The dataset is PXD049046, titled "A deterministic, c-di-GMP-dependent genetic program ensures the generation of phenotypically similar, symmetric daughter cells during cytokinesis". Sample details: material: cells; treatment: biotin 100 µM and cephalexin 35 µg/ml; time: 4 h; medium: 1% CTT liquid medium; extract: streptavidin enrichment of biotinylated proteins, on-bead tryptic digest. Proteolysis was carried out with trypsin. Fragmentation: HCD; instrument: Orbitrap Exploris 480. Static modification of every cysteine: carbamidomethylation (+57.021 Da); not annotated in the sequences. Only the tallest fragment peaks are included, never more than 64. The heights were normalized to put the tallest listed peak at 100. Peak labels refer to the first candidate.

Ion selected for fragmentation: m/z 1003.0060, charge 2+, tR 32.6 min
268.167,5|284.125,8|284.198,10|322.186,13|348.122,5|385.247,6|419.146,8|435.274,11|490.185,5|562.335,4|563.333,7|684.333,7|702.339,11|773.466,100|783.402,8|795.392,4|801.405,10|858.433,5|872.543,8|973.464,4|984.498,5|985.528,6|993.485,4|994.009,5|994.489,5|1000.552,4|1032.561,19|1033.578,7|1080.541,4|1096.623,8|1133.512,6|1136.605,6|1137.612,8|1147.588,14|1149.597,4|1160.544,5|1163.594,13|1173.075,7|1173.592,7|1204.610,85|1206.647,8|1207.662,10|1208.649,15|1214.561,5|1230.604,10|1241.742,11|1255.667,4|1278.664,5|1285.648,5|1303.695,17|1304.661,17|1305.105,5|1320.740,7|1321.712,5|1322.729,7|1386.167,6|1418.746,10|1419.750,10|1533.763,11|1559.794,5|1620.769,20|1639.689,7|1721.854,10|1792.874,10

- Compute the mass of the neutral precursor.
  Taking the proton mass 1.00728 off the m/z and then multiplying by 2 gives 2003.997 Da.

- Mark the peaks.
  322.186: y2 +FR; 435.274: y3 +L; 563.333: y4 +Q; 773.466: y6 +PL; 872.543: y7 +V; 1032.561: y8 +C; 1147.588: y9 +D; 1204.610: y10 +G; 1303.695: y11 +V; 1533.763: y13 +DD; 1620.769: y14 +S; 1721.854: y15 +T; 1792.874: y16 +A; 284.198: b3 +VLA; 385.247: b4 +T; 702.339: b7 +SDD; 801.405: b8 +V; 858.433: b9 +G; 973.464: b10 +D; 1285.648: y11-H2O; 684.333: b7-H2O; 783.402: b8-H2O; 1214.561: b12-H2O; 994.009: prec-H2O 2+; 994.489: prec-NH3 2+; 419.146: internal-TSDD

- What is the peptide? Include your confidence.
  VLATSDDVGDCVPLQLFR
Conf.: 99%

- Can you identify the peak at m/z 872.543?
  The signal at m/z 872.543 is annotated y7: the last 7 residues (VPLQLFR), charge 1+.

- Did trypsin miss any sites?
  No site was missed.

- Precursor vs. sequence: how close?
  The error is -0.6 ppm relative to the theoretical m/z of 1003.0066.